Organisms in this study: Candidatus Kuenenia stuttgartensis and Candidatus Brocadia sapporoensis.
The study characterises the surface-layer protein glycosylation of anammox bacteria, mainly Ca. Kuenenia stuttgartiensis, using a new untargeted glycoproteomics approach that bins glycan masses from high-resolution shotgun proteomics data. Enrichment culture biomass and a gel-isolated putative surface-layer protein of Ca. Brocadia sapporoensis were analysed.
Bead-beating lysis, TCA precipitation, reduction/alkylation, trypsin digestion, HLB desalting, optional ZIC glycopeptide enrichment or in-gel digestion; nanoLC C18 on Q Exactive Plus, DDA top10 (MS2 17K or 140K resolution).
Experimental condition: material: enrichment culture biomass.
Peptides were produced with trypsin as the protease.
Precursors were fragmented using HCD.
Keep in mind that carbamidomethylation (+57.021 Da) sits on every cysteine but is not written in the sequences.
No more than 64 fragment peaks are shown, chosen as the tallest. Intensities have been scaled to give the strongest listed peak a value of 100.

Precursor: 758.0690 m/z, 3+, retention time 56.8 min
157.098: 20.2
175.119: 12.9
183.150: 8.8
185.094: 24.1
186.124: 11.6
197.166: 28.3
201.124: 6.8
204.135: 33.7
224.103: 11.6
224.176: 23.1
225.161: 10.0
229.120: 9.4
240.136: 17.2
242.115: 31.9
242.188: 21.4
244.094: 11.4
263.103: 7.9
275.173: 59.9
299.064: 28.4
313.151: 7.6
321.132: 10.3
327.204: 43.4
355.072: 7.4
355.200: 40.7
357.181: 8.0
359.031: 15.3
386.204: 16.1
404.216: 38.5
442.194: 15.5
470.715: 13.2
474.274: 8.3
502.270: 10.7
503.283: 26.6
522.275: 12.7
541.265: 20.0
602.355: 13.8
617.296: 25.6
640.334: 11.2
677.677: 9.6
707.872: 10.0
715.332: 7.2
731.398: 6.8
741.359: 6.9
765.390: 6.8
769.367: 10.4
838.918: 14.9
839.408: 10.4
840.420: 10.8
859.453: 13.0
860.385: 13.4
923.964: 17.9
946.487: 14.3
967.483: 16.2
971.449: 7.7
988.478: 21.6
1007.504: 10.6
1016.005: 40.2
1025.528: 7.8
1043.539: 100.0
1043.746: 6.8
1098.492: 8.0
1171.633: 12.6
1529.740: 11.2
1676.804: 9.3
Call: KLPSGIFDNEKPSQEVVEAGK
Probability: 99%
Modifications: none
Elemental formula: C100H162N26O34
Theoretical neutral mass: 2271.1747 Da
Bonds covered: 16 of 20
Precursor neutral mass: 2271.185 Da
Order not shown by the fragments: K1-L2, G5-I6, N9-E10, G20-K21
Fragment assignments:
157.098: 20.2 int PS-CO
175.119: 12.9 ?
183.150: 8.8 ?
185.094: 24.1 int PS
186.124: 11.6 y2-H2O
197.166: 28.3 ?
201.124: 6.8 int EV-CO
204.135: 33.7 y2
224.103: 11.6 int PSG-H2O
224.176: 23.1 b2-H2O
225.161: 10.0 b2-NH3
229.120: 9.4 int EV
240.136: 17.2 ?
242.115: 31.9 int PSG
242.188: 21.4 b2
244.094: 11.4 int NE
263.103: 7.9 int FD
275.173: 59.9 y3
299.064: 28.4 ?
313.151: 7.6 int PSQ
321.132: 10.3 ?
327.204: 43.4 ?
355.072: 7.4 ?
355.200: 40.7 int EKP
357.181: 8.0 int QEV
359.031: 15.3 ?
386.204: 16.1 y4-H2O
404.216: 38.5 y4
442.194: 15.5 int PSQE
470.715: 13.2 ?
474.274: 8.3 ?
502.270: 10.7 int PSGIF
503.283: 26.6 y5
522.275: 12.7 y10²⁺
541.265: 20.0 int PSQEV
602.355: 13.8 y6
617.296: 25.6 int PSGIFD
640.334: 11.2 int PSQEVV
677.677: 9.6 y19³⁺
707.872: 10.0 y13²⁺
715.332: 7.2 ?
731.398: 6.8 y7
741.359: 6.9 ?
765.390: 6.8 y14²⁺
769.367: 10.4 ?
838.918: 14.9 y15²⁺
839.408: 10.4 ?
840.420: 10.8 ?
859.453: 13.0 y8
860.385: 13.4 ?
923.964: 17.9 y17²⁺
946.487: 14.3 y9
967.483: 16.2 y18²⁺
971.449: 7.7 ?
988.478: 21.6 ?
1007.504: 10.6 y19-NH3²⁺
1016.005: 40.2 y19²⁺
1025.528: 7.8 y10-H2O
1043.539: 100.0 y10
1043.746: 6.8 ?
1098.492: 8.0 ?
1171.633: 12.6 y11
1529.740: 11.2 y14
1676.804: 9.3 y15